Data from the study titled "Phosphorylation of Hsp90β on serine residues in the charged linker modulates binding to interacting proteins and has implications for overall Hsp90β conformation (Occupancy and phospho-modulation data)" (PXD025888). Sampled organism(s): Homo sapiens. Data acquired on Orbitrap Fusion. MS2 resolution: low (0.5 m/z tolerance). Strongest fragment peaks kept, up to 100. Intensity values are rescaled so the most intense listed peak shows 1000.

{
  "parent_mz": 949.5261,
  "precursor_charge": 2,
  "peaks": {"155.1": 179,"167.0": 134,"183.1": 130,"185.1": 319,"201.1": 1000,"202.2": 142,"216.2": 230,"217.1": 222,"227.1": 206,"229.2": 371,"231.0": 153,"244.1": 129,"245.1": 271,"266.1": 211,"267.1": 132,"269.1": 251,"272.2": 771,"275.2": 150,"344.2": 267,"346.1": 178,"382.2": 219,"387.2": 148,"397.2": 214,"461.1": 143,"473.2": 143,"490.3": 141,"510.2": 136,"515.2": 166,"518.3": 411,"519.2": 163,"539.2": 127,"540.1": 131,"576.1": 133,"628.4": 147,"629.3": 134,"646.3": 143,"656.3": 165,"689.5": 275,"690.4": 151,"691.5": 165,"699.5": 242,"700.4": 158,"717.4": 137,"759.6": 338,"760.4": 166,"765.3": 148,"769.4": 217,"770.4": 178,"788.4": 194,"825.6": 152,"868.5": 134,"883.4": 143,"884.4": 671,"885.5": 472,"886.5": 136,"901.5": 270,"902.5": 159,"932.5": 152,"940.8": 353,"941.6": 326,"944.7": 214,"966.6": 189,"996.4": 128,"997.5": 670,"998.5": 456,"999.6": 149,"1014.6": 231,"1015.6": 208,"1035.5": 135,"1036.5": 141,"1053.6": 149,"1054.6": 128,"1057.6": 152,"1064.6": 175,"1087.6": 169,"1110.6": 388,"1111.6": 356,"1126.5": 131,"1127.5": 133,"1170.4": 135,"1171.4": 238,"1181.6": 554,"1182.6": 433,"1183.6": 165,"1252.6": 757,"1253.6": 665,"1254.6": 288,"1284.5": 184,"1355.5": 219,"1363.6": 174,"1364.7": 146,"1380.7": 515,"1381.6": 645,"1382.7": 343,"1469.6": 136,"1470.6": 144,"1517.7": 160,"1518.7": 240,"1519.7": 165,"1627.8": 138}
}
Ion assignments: 167.0 y1-H2O; 185.1 y1; 272.2 y2; 387.2 y3; 490.3 a4; 515.2 y4; 518.3 b4; 519.2 b4 iso1; 628.4 y5 or b5-H2O; 646.3 b5; 717.4 b6; 759.6 y14^2+; 788.4 b7; 883.4 b8-H2O; 884.4 y8; 885.5 y8 iso1; 901.5 b8; 902.5 b8 iso1; 940.8 prec-H2O^2+; 997.5 y9; 998.5 y9 iso1; 1014.6 b9; 1053.6 b10-H2O; 1110.6 y10; 1181.6 y11; 1182.6 y11 iso1; 1252.6 y12; 1253.6 y12 iso1; 1380.7 y13; 1517.7 y14
Peptide call: K[Label:13C(6)15N(2)]LMHQAALLGQALQDSR[Label:13C(6)15N(4)] (firm)
Modifications: a heavy SILAC label on K1 and a heavy SILAC label on R17; Monoisotopic mass: 1897.0323 Da; Matched intensity: 42%; Bonds covered: 11 of 16; Residues whose order the peaks leave open: K1-M3, G10-L13